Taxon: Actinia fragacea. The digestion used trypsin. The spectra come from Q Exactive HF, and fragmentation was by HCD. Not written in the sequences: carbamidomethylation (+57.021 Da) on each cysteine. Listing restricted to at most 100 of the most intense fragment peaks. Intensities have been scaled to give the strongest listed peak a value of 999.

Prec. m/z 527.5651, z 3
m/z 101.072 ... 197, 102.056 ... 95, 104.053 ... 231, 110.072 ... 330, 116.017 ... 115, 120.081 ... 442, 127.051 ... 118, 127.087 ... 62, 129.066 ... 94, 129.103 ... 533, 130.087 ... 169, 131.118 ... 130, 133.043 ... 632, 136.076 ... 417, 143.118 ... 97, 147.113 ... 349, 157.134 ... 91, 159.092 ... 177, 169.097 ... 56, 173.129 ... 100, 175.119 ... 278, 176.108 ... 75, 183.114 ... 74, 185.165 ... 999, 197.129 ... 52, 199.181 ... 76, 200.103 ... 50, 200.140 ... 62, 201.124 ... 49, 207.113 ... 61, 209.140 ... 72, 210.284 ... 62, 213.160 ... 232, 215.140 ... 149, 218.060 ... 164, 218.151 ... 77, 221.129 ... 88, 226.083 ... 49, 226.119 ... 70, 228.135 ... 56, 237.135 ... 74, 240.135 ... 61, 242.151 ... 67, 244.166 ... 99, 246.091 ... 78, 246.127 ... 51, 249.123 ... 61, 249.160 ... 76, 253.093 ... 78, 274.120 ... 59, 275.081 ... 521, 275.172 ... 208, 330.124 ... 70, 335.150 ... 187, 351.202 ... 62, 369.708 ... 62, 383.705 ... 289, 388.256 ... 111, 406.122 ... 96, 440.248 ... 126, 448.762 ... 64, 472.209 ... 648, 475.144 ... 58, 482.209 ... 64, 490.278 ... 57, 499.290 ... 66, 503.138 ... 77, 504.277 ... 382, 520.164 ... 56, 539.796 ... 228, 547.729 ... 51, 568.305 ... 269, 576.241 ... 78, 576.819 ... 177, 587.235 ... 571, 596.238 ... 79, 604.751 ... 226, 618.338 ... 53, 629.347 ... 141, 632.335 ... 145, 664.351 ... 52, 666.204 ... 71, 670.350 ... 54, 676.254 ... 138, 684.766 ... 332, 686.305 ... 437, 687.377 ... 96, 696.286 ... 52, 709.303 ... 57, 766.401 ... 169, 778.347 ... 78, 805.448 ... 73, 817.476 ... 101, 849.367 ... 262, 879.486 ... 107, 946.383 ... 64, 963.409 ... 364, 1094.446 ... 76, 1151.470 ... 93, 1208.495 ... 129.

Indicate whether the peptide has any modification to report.
None.

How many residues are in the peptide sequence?
13 residues long.

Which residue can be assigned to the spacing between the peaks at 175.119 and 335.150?
The gap comes to 160.031. The residue that fits is cysteine (C) with carbamidomethylation, residue mass 160.031.

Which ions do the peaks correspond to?
y1 +R 175.119; y2 +C 335.150; y3 +H 472.209; y4 +D 587.235; y5 +V 686.305; y6 +Y 849.367; y7 +N 963.409; y7++ 482.209; y8 +M 1094.446; y8++ 547.729; y9 +G 1151.470; y9++ 576.241; y10 +G 1208.495; y10++ 604.751; y11++ +C 684.766; b2 +VL 213.160; y7-NH3 946.383; y10-NH3++ 596.238; y11-NH3++ 676.254; a2 185.165; int(GGM) 246.091; int(CGG) 275.081; int(CGGM) 406.122; imm. M 104.053; imm. H 110.072; imm. C(cam) 133.043; imm. Y 136.076

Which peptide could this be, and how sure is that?
#1 VLCGGMNYVDHCR | 99%

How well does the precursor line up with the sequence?
Calculated m/z 527.5637 implies an error of +2.6 ppm.

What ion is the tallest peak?
That's a2 at m/z 185.165, in other words the first 2 residues (VL), charge 1+, minus CO.

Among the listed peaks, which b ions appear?
b2.